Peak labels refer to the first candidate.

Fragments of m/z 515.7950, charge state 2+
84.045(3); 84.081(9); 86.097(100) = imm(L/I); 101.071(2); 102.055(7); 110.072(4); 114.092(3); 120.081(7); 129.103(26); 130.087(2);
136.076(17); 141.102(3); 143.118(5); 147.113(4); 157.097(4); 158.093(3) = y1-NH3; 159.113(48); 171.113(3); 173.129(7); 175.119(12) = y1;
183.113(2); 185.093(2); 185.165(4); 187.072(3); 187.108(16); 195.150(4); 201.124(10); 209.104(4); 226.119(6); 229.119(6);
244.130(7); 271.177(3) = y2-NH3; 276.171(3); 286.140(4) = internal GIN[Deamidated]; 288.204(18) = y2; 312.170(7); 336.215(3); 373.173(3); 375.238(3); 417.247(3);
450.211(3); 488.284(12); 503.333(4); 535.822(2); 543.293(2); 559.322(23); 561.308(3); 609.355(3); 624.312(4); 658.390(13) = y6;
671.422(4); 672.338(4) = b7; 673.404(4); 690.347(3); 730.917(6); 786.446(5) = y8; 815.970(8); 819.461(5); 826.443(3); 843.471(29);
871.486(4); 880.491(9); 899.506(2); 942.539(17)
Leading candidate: LMAGIN[Deamidated]AALR
Confidence in the match: 0.90
Competing matches: none
Chemical formula: C44H79N13O13S; Monoisotopic mass: 1029.5641 Da; Mass error: +11.0 ppm; Intensity explained: 29%; Backbone bonds with an ion: 5 of 9

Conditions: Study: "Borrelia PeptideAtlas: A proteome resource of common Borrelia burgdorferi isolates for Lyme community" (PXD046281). Organism: Borreliella burgdorferi.